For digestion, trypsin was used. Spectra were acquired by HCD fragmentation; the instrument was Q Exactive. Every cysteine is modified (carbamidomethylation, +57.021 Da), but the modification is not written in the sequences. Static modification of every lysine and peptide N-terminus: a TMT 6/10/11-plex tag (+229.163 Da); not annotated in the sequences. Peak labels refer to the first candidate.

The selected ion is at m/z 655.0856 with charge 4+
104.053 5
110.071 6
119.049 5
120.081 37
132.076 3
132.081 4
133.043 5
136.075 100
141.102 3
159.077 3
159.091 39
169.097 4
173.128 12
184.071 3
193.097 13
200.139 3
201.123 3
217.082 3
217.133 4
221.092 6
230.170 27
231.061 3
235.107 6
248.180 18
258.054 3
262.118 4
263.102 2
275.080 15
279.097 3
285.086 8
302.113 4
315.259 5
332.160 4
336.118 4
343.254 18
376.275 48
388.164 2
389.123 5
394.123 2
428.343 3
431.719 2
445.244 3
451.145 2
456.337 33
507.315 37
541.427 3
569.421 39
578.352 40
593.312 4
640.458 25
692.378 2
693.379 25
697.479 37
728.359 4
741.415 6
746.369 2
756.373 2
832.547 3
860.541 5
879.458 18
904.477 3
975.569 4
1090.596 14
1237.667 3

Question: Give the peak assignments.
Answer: 104.053 imm(M); 120.081 imm(F); 133.043 imm(C(cam)); 136.075 imm(Y); 159.091 imm(W); 193.097 internal-GY-CO; 221.092 internal-GY; 230.170 cleaved tag; 231.061 internal-DD; 235.107 internal-DF-CO; 262.118 internal-FN; 263.102 internal-DF; 275.080 internal-NC; 279.097 internal-YD; 302.113 internal-WD; 315.259 a1; 336.118 internal-GYD; 343.254 b1; 376.275 y1; 388.164 internal-CNI; 389.123 internal-NCN; 394.123 internal-YDD; 428.343 a2; 431.719 y5-NH3++; 451.145 internal-GYDD; 456.337 b2; 507.315 y2; 541.427 a3; 569.421 b3; 578.352 y3; 640.458 b4; 693.379 y4; 697.479 b5; 832.547 a6; 860.541 b6; 879.458 y5; 975.569 b7; 1090.596 b8; 1237.667 b9

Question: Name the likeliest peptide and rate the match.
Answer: LLLAGYDDFNCNIWDAMK, 99%

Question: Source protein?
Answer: Guanine nucleotide-binding protein G(I)/G(S)/G(T) subunit beta-2 (Gnb2, P62880), residues 284 to 301.

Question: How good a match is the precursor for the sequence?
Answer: With a calculated m/z of 655.0853, the error comes to +0.4 ppm.